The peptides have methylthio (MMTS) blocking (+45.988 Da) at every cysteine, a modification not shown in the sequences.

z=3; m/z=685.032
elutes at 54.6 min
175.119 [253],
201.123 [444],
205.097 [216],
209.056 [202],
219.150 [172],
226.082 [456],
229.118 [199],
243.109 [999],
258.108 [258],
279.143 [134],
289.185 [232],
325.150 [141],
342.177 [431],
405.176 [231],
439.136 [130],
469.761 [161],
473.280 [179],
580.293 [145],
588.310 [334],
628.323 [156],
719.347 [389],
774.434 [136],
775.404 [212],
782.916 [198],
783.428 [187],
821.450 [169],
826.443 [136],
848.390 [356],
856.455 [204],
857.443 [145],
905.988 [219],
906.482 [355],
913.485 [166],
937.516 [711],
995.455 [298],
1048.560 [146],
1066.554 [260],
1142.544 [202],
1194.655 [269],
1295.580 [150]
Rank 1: NQVFGEAIKEPGFTFVAAK 90%
Modified residues: none | Elemental formula: C96H145N23O27 | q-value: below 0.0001 | Species: Diaphorina citri | Residues the ladder does not order: N1-Q2, G5-I8, P11-G12, F13-V16, A17-K19
Labelled peaks:
175.119 [253] = ?,
201.123 [444] = y2-NH3+,
205.097 [216] = FG internal,
209.056 [202] = ?,
219.150 [172] = ?,
226.082 [456] = b2-NH3+,
229.118 [199] = ?,
243.109 [999] = b2+,
258.108 [258] = GEA internal,
279.143 [134] = ?,
289.185 [232] = y3+,
325.150 [141] = b3-NH3+,
342.177 [431] = b3+,
405.176 [231] = FGEA internal,
439.136 [130] = ?,
469.761 [161] = ?,
473.280 [179] = ?,
580.293 [145] = ?,
588.310 [334] = ?,
628.323 [156] = ?,
719.347 [389] = ?,
774.434 [136] = ?,
775.404 [212] = ?,
782.916 [198] = y15++,
783.428 [187] = y7+,
821.450 [169] = ?,
826.443 [136] = ?,
848.390 [356] = ?,
856.455 [204] = y16++,
857.443 [145] = ?,
905.988 [219] = y17++,
906.482 [355] = y17++ 13C,
913.485 [166] = ?,
937.516 [711] = y9+,
995.455 [298] = ?,
1048.560 [146] = y10-H2O+,
1066.554 [260] = y10+,
1142.544 [202] = ?,
1194.655 [269] = y11+,
1295.580 [150] = ?

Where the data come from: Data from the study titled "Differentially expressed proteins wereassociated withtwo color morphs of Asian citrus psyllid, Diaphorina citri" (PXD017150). The sample derives from Diaphorina citri. The protease used was trypsin. Recorded on Q Exactive.